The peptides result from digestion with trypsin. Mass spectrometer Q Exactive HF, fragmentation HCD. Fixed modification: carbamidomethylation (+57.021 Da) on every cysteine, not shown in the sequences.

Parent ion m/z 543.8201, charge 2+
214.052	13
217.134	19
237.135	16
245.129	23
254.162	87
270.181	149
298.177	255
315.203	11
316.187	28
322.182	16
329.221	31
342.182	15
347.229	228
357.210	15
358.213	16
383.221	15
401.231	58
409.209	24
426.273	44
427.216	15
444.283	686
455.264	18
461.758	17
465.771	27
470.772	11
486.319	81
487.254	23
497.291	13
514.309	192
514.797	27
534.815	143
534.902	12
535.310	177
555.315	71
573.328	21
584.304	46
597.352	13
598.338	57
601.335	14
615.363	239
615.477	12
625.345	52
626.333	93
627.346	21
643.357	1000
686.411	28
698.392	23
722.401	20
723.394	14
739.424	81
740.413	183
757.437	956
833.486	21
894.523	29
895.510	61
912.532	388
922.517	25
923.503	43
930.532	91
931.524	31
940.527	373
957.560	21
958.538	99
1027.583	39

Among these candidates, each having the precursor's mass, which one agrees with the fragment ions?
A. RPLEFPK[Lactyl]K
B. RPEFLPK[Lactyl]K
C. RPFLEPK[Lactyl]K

Answer: C, RPFLEPK[Lactyl]K. b and y ions matched to peaks: 11 for A, 11 for B and 15 for C.

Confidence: strong
Assigned peaks:
internal PF-CO: 217.134
b2-NH3+: 237.135
internal PF: 245.129
b2+: 254.162
internal PK[Lactyl]-CO: 270.181
internal PK[Lactyl]: 298.177
b5++: 322.182
y2-H2O+: 329.221
y2+: 347.229
internal PFL: 358.213
b3-H2O+: 383.221
b3+: 401.231
y3-H2O+: 426.273
y3+: 444.283
b7-H2O++: 461.758
y7++: 465.771
b7++: 470.772
a4+: 486.319
internal PFLE: 487.254
b4-NH3+: 497.291
b4+: 514.309
p-H2O++: 534.815
p-NH3++: 535.310
y4-H2O+: 555.315
y4+: 573.328
a5+: 615.363
b5-H2O+: 625.345
b5-NH3+: 626.333
b5+: 643.357
y5+: 686.411
b6-H2O+: 722.401
b6+: 740.413
y6+: 833.486
a7+: 912.532
b7-H2O+: 922.517
b7-NH3+: 923.503
y7+: 930.532
b7+: 940.527